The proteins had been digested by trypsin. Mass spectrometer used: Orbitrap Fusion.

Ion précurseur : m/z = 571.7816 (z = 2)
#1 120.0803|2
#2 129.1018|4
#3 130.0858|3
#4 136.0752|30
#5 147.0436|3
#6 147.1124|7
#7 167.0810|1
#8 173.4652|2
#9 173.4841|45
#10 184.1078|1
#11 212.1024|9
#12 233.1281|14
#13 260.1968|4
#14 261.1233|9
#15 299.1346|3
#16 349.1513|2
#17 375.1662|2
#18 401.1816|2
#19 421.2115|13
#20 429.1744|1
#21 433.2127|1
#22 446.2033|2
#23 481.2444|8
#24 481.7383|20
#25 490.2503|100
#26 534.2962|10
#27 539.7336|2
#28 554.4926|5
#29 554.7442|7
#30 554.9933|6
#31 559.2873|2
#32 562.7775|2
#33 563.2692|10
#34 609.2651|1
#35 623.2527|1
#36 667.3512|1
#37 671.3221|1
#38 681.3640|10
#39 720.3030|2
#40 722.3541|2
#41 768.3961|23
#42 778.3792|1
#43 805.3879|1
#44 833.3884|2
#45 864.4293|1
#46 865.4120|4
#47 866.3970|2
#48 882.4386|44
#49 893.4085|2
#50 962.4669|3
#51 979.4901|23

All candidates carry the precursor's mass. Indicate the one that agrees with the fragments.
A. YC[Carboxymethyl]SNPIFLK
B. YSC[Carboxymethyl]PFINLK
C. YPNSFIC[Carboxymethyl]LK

Best fit: C

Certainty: confident, 99%
Peak assignments: 120.0803 -> imm(F), 129.1018 -> y1-H2O, 130.0858 -> y1-NH3, 136.0752 -> imm(Y), 147.1124 -> y1, 184.1078 -> int. PN-CO, 212.1024 -> int. PN, 233.1281 -> a2, 260.1968 -> y2, 261.1233 -> b2, 299.1346 -> int. PNS, 349.1513 -> int. NSF, 375.1662 -> b3, 421.2115 -> y3, 433.2127 -> y7-NH3++, 446.2033 -> int. PNSF, 481.2444 -> y8-H2O++, 481.7383 -> y8-NH3++, 490.2503 -> y8++, 534.2962 -> y4, 559.2873 -> int. PNSFI, 562.7775 -> p-H2O++, 563.2692 -> p-NH3++, 609.2651 -> b5, 681.3640 -> y5, 720.3030 -> int. PNSFIC[Carboxymethyl], 722.3541 -> b6, 768.3961 -> y6, 864.4293 -> y7-H2O, 865.4120 -> y7-NH3, 882.4386 -> y7, 962.4669 -> y8-NH3, 979.4901 -> y8